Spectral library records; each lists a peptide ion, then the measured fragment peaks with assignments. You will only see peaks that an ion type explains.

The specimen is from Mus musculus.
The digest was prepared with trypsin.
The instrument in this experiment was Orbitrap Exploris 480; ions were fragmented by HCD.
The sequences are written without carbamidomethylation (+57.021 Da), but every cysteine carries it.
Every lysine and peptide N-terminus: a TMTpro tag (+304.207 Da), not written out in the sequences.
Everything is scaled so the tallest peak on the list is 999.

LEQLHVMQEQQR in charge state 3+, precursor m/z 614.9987
101.071	115	Q immonium
102.055	52	E immonium
110.071	999	H immonium
158.092	40	y1-NH3
175.119	149	y1
209.140	84	int HV-CO
237.135	42	int HV
240.098	44	int EQ-H2O
258.108	35	int EQ
286.151	39	y2-NH3
305.214	61	cleaved tag
390.303	31	a1
418.298	148	b1
431.236	63	y3
463.275	119	b5^2
512.809	29	b6^2
528.256	40	y8^2
547.341	227	b2
560.279	54	y4
647.404	65	a3
671.311	32	y5-NH3
675.399	463	b3
688.337	106	y5
760.489	70	a4
788.484	344	b4
819.378	462	y6
918.446	372	y7
1038.479	29	y8-NH3
1055.505	201	y8
1168.590	54	y9
1425.689	35	y11
Match confidence: 0.99

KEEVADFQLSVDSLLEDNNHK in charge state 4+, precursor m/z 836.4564
101.071	78	Q immonium
110.071	185	H immonium
120.081	235	F immonium
276.134	82	int FQ
294.693	143	y2^2
305.214	138	cleaved tag
451.320	462	y1
466.250	83	y5^2
498.304	221	b3^2
530.771	66	y6^2
547.839	219	b4^2
583.357	199	b5^2
587.312	68	y7^2
588.379	268	y2
640.870	999	b6^2
687.370	67	y9^2
702.422	92	y3
714.405	442	b7^2
778.434	911	b8^2
816.465	125	y4
869.487	281	b10-H2O^2
878.492	197	b10^2
919.022	85	b11-H2O^2
931.492	151	y5
985.541	170	b12^2
1020.051	116	b13-H2O^2
1029.056	78	b13^2
1043.511	72	y6-NH3
1060.535	204	y6
1173.619	151	y7
1280.735	67	b6
1488.763	72	y10
Match confidence: 0.99